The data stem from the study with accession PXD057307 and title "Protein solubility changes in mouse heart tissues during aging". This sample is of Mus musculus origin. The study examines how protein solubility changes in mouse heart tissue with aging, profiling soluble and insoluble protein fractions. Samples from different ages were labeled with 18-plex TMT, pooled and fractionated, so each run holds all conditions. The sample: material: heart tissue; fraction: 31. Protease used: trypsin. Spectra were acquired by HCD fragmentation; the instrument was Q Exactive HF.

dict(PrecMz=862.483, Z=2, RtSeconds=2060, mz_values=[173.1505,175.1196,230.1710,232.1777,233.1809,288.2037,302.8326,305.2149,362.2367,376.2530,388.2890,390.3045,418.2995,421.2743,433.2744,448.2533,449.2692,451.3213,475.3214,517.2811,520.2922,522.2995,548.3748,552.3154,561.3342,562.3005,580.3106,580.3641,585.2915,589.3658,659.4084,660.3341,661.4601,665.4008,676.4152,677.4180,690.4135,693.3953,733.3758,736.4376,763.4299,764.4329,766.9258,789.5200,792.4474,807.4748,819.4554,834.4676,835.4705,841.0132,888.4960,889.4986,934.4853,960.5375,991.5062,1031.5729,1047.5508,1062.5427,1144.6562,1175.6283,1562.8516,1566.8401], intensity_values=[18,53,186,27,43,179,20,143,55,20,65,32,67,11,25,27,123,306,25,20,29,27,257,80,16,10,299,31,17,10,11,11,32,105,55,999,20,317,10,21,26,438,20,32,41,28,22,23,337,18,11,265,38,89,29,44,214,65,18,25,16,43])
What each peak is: 451.3213 [y1]; 580.3641 [y2]; 677.4180 [y3]; 792.4474 [y4]; 889.4986 [y5]; 960.5375 [y6]; 1031.5729 [y7]; 1144.6562 [y8]; 362.2367 [b1]; 449.2692 [b2]; 580.3106 [b3]; 693.3953 [b4]; 764.4329 [b5]; 835.4705 [b6]; 1047.5508 [b8]; 659.4084 [y3-H2O]; 562.3005 [b3-H2O]; 421.2743 [a2]; 552.3154 [a3]; 665.4008 [a4]; 736.4376 [a5]; 807.4748 [a6]; 305.2149 [whole tag]
Candidates:
#1 (+304.21)-GSMIAAPDPEK(+304.21) | secure
Calculated mass: 1722.9472 Da
Explained intensity: 71%
Backbone bonds with an ion: 10 of 10
Taxon: Mus musculus
Order taken from the database: none